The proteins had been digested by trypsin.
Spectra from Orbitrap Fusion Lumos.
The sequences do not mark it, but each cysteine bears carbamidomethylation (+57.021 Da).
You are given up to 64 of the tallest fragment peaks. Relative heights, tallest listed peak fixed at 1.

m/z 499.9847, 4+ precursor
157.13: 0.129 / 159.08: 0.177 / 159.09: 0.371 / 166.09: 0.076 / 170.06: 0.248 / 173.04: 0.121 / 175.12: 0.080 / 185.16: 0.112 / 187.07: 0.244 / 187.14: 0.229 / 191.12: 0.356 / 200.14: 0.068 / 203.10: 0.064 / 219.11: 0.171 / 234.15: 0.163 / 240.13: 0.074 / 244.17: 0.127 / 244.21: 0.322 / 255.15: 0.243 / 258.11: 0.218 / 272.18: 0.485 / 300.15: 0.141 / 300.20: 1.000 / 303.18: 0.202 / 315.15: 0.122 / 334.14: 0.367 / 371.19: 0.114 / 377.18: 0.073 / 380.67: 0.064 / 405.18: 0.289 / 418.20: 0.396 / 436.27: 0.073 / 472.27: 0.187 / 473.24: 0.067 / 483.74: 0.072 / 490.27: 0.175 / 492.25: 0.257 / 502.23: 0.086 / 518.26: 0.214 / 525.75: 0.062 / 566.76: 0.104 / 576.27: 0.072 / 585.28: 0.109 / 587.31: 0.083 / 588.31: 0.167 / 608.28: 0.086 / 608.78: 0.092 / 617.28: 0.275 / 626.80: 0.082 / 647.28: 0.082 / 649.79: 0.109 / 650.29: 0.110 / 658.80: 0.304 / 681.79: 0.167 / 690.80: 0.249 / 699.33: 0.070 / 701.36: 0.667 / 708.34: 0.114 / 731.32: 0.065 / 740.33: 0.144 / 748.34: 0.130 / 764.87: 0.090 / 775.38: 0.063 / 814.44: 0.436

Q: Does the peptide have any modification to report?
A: Yes, the peptide is modified: oxidation on M7 and oxidation on M14.

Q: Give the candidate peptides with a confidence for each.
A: FADALVM(ox)TENNKEM(ox)HSK [secure]

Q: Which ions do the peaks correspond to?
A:
| m/z | ion |
|---|---|
| 334.14 | b3+ |
| 191.12 | a2+ |
| 658.80 | y11-CH4SO++ |
| 405.18 | b4+ |
| 617.28 | y10++ |
| 690.80 | y11++ |
| 258.11 | internal ADA |
| 518.26 | b5+ |
| 490.27 | a5+ |
| 219.11 | b2+ |
| 681.79 | y11-H2O++ |
| 234.15 | y2+ |
| 300.15 | internal DAL |
| 371.19 | internal ADAL |
| 585.28 | y10-CH4SO++ |
| 566.76 | y9++ |
| 608.78 | y10-H2O++ isotope |
| 608.28 | y10-H2O++ |
| 502.23 | y8++ |
| 647.28 | y5+ |
| 377.18 | a4+ |
| 775.38 | y6+ |

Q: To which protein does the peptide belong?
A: WD domain containing protein (EHI_103410, A0A8U0WQ03), residues 520 to 536.